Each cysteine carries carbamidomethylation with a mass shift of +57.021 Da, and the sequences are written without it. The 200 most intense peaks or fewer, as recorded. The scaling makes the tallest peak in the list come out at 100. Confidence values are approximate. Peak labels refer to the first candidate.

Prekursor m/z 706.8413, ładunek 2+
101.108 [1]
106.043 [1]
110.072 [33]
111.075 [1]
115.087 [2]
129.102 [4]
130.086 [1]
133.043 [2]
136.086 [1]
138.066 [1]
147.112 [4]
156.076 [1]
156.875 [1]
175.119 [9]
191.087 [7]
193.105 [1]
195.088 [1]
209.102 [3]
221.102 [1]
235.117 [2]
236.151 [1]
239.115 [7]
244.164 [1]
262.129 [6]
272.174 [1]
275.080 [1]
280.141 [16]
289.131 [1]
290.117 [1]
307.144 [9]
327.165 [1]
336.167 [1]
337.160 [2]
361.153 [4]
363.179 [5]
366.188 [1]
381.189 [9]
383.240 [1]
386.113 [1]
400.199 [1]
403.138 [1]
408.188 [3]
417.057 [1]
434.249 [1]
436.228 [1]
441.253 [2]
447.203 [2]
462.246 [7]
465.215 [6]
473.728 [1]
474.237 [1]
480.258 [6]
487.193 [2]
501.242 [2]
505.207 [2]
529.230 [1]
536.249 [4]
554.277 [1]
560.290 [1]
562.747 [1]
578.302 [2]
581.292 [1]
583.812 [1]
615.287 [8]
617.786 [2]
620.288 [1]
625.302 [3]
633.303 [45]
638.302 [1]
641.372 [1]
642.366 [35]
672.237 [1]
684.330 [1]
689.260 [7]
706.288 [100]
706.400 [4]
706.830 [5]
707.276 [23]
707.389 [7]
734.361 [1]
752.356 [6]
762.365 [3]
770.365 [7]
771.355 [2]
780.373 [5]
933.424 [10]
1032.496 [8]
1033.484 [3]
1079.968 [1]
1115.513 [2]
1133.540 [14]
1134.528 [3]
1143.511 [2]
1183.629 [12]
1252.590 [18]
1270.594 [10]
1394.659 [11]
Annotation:
147.112: y1
307.144: y2
408.188: y3
465.215: y4
536.249: y5
633.303: y6
770.365: y7
933.424: y8
1032.496: y9
1133.540: y10
1270.594: y11
280.141: b3
381.189: b4
480.258: b5
780.373: b7
129.102: y1-H2O
130.086: y1-NH3
289.131: y2-H2O
290.117: y2-NH3
447.203: y4-H2O
615.287: y6-H2O
752.356: y7-H2O
1252.590: y11-H2O
262.129: b3-H2O
363.179: b4-H2O
462.246: b5-H2O
625.302: b6-H2O
762.365: b7-H2O
115.087: a2
209.102: AH internal
221.102: HT-H2O internal
235.117: HP internal
239.115: HT internal
327.165: PAGT internal
400.199: VYH internal
101.108: imm K
110.072: imm H
133.043: imm C(cam)
111.075: imm H 13C
ID: AAHTVYHPAGTCK
P(correct): 99%
Mods: only the fixed ones
Chemical formula: C61H93N19O18S
Theoretical neutral mass: 1411.6667 Da
Precursor mass error: +1.0 ppm
Matched intensity: 49%
From protein: Choline oxidase (codA, A0ABY3YZV9)
Organism: Streptomyces rimosus
Measured neutral mass: 1411.668 Da
Order not fixed by the main ion series: none

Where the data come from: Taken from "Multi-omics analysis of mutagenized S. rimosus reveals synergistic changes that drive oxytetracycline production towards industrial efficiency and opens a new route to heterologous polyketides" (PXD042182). This one is from Streptomyces rimosus subsp. rimosus. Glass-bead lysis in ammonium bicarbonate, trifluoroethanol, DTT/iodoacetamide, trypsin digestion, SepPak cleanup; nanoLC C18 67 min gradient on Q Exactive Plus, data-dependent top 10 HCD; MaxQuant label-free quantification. Experimental condition: material: cells. Digest: trypsin. The peak lists were processed by MaxQuant, which moves fragments of known charge to their 1+ m/z.